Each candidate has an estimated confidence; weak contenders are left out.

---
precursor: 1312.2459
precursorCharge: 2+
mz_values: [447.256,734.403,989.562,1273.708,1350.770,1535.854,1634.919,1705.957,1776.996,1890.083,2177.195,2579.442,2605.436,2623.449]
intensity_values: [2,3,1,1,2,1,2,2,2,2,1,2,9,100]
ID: RPVVNLGGETLTIGQVAAISTVGGSVK
Assignment confidence: 90%
Calculated mass: 2622.4705 Da
Intensity explained: 14%
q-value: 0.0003
Order taken from the database: R1-I13, G14-Q15, S20-V22, G23-K27
Identified fragments: {"447.256": "y5", "734.403": "y8", "989.562": "y11", "1273.708": "y14", "1350.770": "b13", "1535.854": "b15", "1634.919": "b16", "1705.957": "b17", "1776.996": "b18", "1890.083": "b19"}

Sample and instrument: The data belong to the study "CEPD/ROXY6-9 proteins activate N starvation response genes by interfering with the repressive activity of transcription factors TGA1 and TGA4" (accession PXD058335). The origin of the sample is Arabidopsis thaliana. Conditions of this sample: strain: Col-0; material: root; treatment: biotin 150 µM, 1 h; extract: streptavidin pull-down of biotinylated proteins. The peptides result from digestion with trypsin. MS instrument: Q Exactive HF. Fragment m/z values are singly charged equivalents where a charge could be assigned, and as recorded otherwise.